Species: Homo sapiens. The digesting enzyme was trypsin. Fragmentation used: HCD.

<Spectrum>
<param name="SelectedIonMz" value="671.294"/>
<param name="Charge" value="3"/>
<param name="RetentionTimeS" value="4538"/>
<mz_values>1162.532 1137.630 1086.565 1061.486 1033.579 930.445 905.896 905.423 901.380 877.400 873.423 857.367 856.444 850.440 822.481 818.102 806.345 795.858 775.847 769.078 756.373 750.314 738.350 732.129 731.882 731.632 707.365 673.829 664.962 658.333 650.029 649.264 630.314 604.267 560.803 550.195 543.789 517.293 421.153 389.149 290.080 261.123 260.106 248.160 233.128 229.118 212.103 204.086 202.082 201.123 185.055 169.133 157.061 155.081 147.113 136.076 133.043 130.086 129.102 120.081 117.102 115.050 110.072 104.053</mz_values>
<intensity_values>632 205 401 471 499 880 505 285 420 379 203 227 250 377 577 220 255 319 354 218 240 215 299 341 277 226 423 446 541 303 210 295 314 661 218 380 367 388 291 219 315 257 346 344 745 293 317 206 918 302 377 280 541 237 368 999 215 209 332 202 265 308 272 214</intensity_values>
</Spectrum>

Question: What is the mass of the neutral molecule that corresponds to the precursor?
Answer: 2010.860 Da [(m/z − 1.00728) × 3].

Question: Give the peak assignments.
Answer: 147.113 y1+ +K; 248.160 y2+ +T; 658.333 y5+ +C(cam)HI; 873.423 y7+ +SQ; 930.445 y8+ +G; 1061.486 y9+ +M; 1162.532 y10+ +T; 775.847 y13++ +C(cam)EV; 857.367 y14++ +Y; 905.896 y15++ +P; 604.267 y15+++; 202.082 b2+ +SN; 129.102 y1-H2O+; 130.086 y1-NH3+; 185.055 b2-NH3+; 389.149 internal C(cam)EV; 421.153 internal PYC(cam); 550.195 internal PYC(cam)E; 649.264 internal PYC(cam)EV; 750.314 internal PYC(cam)EVT; 104.053 imm M; 110.072 imm H; 133.043 imm C(cam); 136.076 imm Y

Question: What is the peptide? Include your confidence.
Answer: SNPYC(cam)EVTMGSQC(cam)HITK (prob. 99%)